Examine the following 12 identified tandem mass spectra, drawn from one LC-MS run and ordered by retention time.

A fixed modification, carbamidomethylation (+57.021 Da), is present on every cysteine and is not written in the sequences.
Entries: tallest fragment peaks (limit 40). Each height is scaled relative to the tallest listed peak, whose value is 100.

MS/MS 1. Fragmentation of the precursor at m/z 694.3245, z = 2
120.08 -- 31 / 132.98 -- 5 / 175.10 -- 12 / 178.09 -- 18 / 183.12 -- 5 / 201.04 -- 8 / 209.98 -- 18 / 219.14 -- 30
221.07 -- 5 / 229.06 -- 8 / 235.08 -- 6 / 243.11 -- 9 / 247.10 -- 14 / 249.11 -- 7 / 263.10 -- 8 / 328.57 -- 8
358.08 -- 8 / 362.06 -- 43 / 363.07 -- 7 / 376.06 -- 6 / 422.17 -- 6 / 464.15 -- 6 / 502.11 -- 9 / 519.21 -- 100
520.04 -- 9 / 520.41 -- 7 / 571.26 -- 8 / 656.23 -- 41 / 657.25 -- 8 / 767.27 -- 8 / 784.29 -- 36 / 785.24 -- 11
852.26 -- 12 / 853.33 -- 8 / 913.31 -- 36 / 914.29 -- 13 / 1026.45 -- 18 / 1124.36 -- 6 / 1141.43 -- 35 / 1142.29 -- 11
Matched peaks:
y(1)	175.10
y(3)	422.17
y(4)	519.21
y(5)	656.23
y(5)++	328.57
y(6)	784.29
y(7)	913.31
y(8)	1026.45
y(9)	1141.43
y(9)++	571.26
b(2)	247.10
b(3)	362.06
y(4)-NH3	502.11
y(6)-NH3	767.27
y(9)-NH3	1124.36
b(2)-H2O	229.06
b(7)-NH3	852.26
a(2)	219.14
F immonium	120.08
b(3) isotope	363.07
y(4) isotope	520.04
y(5) isotope	657.25
y(6) isotope	785.24
b(7)-NH3 isotope	853.33
y(7) isotope	914.29
y(9) isotope	1142.29
Candidate: VFDLEQHPSCR 0.99
Share of listed intensity explained: 82%; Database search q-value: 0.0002; Residues the ladder does not order: V1-F2, S9-C10

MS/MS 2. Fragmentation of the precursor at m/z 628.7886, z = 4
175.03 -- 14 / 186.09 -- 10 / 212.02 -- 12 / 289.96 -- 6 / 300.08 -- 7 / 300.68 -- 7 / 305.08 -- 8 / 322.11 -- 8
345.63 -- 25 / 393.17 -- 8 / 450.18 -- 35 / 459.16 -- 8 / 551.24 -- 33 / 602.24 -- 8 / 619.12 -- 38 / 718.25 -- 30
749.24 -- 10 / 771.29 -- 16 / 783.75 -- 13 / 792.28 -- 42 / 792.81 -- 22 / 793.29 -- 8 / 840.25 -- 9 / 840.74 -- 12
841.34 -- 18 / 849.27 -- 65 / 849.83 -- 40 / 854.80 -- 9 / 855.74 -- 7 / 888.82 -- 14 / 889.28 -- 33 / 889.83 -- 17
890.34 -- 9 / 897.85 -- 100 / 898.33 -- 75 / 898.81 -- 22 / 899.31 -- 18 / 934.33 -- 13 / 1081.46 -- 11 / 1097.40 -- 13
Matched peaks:
y(1)	175.03
y(2)	322.11
y(3)	393.17
y(4)	450.18
y(5)	551.24
y(7)	771.29
y(8)	934.33
y(9)	1097.40
y(12)++	749.24
y(13)++	792.28
y(14)++	849.27
y(15)++	897.85
b(5)	459.16
b(6)	619.12
b(7)	718.25
y(2)-NH3	305.08
y(15)-H2O++	888.82
b(6)-NH3	602.24
y(13)-NH3++ or y(13)-H2O++	783.75
Candidate: GSGKECVPNSNERYYGYTGAFR 0.99
Share of listed intensity explained: 56%; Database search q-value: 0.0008; Residues the ladder does not order: G1-E5, N11-R13, G16-Y17

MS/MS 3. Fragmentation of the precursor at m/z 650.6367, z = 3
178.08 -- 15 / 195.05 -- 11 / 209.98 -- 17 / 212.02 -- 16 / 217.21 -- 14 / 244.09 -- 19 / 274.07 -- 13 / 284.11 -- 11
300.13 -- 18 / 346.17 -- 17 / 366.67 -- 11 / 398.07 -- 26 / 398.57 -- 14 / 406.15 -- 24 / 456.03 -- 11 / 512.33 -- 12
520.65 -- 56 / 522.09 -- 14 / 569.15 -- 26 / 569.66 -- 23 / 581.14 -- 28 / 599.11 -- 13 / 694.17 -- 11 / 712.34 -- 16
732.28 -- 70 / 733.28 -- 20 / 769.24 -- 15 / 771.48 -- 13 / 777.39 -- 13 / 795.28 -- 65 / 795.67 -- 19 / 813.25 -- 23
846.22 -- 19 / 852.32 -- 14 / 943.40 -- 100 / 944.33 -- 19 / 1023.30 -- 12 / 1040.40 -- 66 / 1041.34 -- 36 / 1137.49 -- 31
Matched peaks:
y(3)	346.17
y(6)	732.28
y(6)++	366.67
y(7)	846.22
y(8)	943.40
y(9)	1040.40
y(9)++	520.65
y(10)	1137.49
y(10)++	569.15
b(5)	599.11
b(5)++	300.13
b(6)	712.34
b(7)	813.25
b(8)++	456.03
b(5)-H2O	581.14
b(7)-H2O	795.28
y(6) isotope	733.28
y(8) isotope	944.33
y(9) isotope	1041.34
Candidate: HTCISITPPPNPCENGR 0.99
Share of listed intensity explained: 66%; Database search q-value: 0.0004; Residues the ladder does not order: H1-S5, P12-E14, N15-R17

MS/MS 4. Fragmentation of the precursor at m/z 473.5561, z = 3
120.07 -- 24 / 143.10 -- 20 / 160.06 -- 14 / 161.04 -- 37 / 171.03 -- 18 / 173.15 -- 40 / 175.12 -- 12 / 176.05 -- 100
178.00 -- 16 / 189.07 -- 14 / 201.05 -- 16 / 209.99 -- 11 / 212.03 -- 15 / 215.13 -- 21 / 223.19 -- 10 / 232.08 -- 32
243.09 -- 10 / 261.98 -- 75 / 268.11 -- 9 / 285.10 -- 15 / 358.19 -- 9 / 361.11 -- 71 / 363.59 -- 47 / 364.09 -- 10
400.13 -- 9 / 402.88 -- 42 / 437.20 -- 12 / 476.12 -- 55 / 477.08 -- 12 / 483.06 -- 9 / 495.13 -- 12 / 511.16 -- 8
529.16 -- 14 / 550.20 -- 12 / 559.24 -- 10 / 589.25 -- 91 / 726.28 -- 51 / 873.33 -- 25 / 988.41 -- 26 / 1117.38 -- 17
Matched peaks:
y(1)	175.12
y(2)	232.08
y(3)	361.11
y(4)	476.12
y(5)	589.25
y(6)	726.28
y(6)++	363.59
y(6)+++	243.09
y(7)	873.33
y(7)++	437.20
y(8)	988.41
y(8)++	495.13
y(9)	1117.38
y(9)++	559.24
b(2)	189.07
y(2)-NH3	215.13
y(9)-H2O++	550.20
b(2)-H2O	171.03
a(2)	161.04
F immonium	120.07
y(4) isotope	477.08
Candidate: TSLEDFHLDEGR 0.99
Share of listed intensity explained: 58%; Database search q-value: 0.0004; Residues the ladder does not order: T1-S2

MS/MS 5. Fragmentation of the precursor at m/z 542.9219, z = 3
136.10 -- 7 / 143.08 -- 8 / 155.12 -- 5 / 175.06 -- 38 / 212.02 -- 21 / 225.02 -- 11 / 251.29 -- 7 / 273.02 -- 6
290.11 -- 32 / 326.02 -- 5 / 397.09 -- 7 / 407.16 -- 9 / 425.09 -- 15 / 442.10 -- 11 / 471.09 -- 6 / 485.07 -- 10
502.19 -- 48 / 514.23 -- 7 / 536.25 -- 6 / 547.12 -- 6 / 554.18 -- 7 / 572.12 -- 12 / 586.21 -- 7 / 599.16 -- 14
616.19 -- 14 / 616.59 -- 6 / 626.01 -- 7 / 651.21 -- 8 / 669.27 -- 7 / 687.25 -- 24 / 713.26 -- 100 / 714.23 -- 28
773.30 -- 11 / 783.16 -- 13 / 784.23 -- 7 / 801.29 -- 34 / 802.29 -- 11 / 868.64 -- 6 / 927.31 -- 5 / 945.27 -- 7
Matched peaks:
y(1)	175.06
y(2)	290.11
y(4)	502.19
y(5)	616.19
y(6)	713.26
y(11)++	651.21
b(2)	225.02
b(3)	326.02
b(4)	425.09
b(5)	572.12
b(6)	687.25
b(7)	801.29
y(2)-NH3	273.02
y(4)-NH3	485.07
y(5)-NH3	599.16
b(4)-H2O	407.16
a(7)	773.30
y(6) isotope	714.23
b(7) isotope	802.29
Candidate: HSTVFDNLPNPDDR 0.99
Share of listed intensity explained: 73%; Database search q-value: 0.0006; Residues the ladder does not order: H1-S2, P11-D12

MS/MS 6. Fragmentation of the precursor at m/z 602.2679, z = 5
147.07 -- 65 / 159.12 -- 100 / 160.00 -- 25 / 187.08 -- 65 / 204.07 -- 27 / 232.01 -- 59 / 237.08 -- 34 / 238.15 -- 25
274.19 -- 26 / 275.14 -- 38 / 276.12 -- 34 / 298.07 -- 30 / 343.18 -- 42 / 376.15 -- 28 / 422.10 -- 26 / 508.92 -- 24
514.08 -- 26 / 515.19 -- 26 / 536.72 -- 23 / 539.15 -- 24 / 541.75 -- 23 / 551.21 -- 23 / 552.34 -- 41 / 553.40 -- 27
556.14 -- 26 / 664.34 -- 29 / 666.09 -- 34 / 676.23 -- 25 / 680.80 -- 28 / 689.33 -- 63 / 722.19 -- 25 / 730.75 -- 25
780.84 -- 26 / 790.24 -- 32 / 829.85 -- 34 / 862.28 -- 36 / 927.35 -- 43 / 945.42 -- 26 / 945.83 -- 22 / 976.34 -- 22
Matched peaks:
y(1)	147.07
y(2)	275.14
y(3)	376.15
y(4)	539.15
y(5)	676.23
y(7)	927.35
y(9)++	556.14
y(11)++	689.33
y(12)+++	508.92
y(14)++	862.28
y(23)+++	945.42
b(7) or y(6)	790.24
W immonium	159.12
Candidate: SSWQEGDTYACVVM[Oxidation]HEALHNHYTQK 0.99
Share of listed intensity explained: 39%; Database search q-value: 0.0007; Residues the ladder does not order: W3-C11, H15-E16, A17-L18, H19-N20

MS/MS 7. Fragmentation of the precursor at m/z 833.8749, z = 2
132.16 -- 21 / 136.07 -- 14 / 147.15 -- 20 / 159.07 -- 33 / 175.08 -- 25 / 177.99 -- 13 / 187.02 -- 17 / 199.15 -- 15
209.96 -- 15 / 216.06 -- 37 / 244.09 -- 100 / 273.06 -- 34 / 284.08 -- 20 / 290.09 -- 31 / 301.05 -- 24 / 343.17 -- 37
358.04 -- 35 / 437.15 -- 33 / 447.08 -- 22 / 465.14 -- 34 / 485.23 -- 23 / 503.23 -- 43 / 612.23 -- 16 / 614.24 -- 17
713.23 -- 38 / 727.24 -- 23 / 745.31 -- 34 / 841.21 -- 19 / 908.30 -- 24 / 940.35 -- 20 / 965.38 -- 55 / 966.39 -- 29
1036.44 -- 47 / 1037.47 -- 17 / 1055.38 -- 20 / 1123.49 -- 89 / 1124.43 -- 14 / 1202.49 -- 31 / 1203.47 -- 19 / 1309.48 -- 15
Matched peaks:
y(1)	147.15
y(3)	343.17
y(4)	503.23
y(6)	745.31
y(7)	908.30
y(8)	965.38
y(9)	1036.44
y(10)	1123.49
y(11)	1309.48
b(2)	244.09
b(3)	358.04
y(4)-H2O	485.23
y(6)-H2O	727.24
a(2)	216.06
b(5)-NH3 or y(5)-NH3	614.24
Y immonium	136.07
W immonium	159.07
y(8) isotope	966.39
y(9) isotope	1037.47
y(10) isotope	1124.43
Candidate: GWNWSAGYNQCPVK 0.99
Share of listed intensity explained: 60%; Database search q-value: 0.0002; Residues the ladder does not order: G1-W2, N9-Q10, P12-V13

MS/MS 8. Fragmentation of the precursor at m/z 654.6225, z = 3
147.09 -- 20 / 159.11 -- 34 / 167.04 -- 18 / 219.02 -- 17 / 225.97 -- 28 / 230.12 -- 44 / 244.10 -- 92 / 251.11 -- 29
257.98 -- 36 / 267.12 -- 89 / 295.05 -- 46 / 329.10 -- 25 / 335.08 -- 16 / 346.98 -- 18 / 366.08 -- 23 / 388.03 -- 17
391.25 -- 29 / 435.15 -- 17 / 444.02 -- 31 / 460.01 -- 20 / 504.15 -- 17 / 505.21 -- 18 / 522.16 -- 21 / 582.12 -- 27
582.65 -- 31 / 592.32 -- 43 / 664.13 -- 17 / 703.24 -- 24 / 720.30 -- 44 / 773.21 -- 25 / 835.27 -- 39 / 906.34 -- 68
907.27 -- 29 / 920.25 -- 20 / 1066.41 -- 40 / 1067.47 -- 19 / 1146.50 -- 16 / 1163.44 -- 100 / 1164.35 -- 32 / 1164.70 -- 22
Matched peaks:
y(1)	147.09
y(2)	244.10
y(3)	391.25
y(4)	505.21
y(5)	592.32
y(6)	720.30
y(7)	835.27
y(8)	906.34
y(9)	1066.41
y(10)	1163.44
y(10)++	582.65
b(2)	295.05
b(3)	366.08
b(4)-H2O	435.15
b(5)-H2O	522.16
a(2)	267.12
y(6)-NH3 or y(12)-NH3++	703.24
y(8) isotope	907.27
y(9) isotope	1067.47
y(10) isotope	1164.35
Candidate: FFASSCVPCADQSNFPK 0.99
Share of listed intensity explained: 63%; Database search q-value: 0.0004; Residues the ladder does not order: S4-V7

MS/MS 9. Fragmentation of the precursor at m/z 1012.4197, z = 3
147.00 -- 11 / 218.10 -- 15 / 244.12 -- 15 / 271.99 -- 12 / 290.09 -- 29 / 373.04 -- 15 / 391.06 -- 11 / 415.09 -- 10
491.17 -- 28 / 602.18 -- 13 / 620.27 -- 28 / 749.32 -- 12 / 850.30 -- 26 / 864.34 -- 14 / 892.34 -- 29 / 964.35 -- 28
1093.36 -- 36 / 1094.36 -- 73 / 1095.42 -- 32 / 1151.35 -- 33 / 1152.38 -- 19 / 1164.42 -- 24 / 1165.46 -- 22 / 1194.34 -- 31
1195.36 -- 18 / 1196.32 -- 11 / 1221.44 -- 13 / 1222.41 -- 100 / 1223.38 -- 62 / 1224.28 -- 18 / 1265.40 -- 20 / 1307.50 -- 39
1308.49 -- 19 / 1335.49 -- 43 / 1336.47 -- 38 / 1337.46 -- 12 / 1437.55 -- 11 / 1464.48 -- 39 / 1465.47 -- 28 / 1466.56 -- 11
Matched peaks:
y(1)	147.00
y(2)	218.10
y(4)	491.17
y(5)	620.27
y(6)	749.32
y(7)	850.30
y(8)	964.35
y(9)	1093.36
y(10)	1164.42
y(11)	1265.40
y(5)-H2O	602.18
b(3)-NH3	415.09
b(7)-NH3	892.34
b(9)-NH3	1094.36
b(10)-NH3	1151.35
b(11)-H2O	1221.44
b(11)-NH3	1222.41
b(12)-NH3	1335.49
b(9)-NH3 isotope	1095.42
b(10)-NH3 isotope	1152.38
b(11)-NH3 isotope	1223.38
b(12)-NH3 isotope	1336.47
Candidate: CDRWSGFSDGAIECETAENTEECIAK 0.90
Share of listed intensity explained: 66%; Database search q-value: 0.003; Residues the ladder does not order: C1-E15, C23-I24

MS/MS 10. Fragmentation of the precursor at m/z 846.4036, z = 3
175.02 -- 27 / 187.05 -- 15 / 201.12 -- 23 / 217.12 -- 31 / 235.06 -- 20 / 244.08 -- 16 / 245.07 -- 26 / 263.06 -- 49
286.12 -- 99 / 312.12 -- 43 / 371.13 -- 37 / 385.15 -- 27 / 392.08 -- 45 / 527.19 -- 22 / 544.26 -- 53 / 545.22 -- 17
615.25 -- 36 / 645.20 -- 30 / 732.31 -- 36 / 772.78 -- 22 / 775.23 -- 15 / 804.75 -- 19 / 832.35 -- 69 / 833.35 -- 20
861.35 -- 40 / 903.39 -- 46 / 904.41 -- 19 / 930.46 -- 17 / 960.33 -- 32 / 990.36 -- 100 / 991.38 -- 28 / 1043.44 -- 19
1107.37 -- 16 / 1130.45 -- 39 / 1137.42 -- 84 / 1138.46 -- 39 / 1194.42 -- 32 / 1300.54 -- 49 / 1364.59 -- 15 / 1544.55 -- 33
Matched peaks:
y(1)	175.02
y(2)	312.12
y(5)	645.20
y(6)	732.31
y(7)	861.35
y(8)	960.33
y(9)	1107.37
y(10)	1194.42
y(12)	1364.59
y(14)++	804.75
b(3)	286.12
b(17)++	903.39
a(4)	371.13
Candidate: IGDLVSTDQPFGLSM[Oxidation]VESGFEHR 0.99
Share of listed intensity explained: 34%; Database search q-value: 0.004; Residues the ladder does not order: I1-D3, L4-Q9, P10-F11, G12-L13, G19-E21

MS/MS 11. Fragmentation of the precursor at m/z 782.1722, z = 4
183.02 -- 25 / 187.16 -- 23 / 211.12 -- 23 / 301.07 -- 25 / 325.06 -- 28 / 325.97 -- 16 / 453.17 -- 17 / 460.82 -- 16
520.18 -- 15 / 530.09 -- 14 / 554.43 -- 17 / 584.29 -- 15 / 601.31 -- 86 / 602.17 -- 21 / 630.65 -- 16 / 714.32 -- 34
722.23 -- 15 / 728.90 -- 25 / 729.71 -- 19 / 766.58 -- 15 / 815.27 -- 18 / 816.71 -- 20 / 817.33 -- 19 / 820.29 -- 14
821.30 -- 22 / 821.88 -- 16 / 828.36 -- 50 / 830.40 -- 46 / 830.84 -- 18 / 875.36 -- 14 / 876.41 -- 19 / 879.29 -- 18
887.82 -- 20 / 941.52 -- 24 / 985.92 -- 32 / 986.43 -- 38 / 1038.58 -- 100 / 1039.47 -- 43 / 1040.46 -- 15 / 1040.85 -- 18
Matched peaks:
y(5)	601.31
y(6)	714.32
y(7)	828.36
y(8)	941.52
y(9)	1038.58
b(7)	817.33
b(14)++	830.40
y(5)-NH3	584.29
b(4)-NH3	453.17
b(17)-H2O++	985.92
b(14)-NH3++ or b(14)-H2O++	821.88
y(5) isotope	602.17
y(9) isotope	1039.47
Candidate: KLNNLSFLYLDHNSLESVPLNLPESLR 0.90
Share of listed intensity explained: 49%; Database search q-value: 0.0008; Residues the ladder does not order: K1-F7, L8-S14, L15-V18, P23-R27

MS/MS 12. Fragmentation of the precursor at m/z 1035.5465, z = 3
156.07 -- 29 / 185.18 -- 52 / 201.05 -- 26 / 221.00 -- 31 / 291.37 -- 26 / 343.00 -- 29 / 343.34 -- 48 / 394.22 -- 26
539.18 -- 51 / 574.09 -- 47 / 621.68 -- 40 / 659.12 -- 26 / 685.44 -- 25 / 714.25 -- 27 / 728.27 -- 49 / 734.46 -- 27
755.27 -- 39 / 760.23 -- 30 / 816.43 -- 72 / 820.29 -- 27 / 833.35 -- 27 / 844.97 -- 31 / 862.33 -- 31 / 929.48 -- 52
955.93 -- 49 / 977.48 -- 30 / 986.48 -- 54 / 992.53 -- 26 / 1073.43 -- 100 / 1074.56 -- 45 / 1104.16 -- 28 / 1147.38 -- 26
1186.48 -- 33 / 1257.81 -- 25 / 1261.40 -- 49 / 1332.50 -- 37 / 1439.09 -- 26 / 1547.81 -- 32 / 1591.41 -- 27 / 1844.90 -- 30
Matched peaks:
y(3)	343.34
y(5)	539.18
y(7)	816.43
y(8)	929.48
y(9)	986.48
y(10)	1073.43
y(11)	1186.48
y(14)	1547.81
y(17)	1844.90
b(3)++	201.05
b(6)	734.46
b(7)	833.35
b(10)	1147.38
b(10)++	574.09
b(24)++	1332.50
y(6)-NH3	685.44
y(10) isotope	1074.56
Candidate: HYVSCSVVNTLPSIIFTISGINYPVPAR 0.99
Share of listed intensity explained: 49%; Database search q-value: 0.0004; Residues the ladder does not order: H1-V3, S4-S6, V8-T10, P12-I14, I15-T17, N22-Y23, P26-R28

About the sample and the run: Digest: trypsin. The experiment used HCD for fragmentation. Fragments were measured at unit resolution, so match them within 0.5 m/z.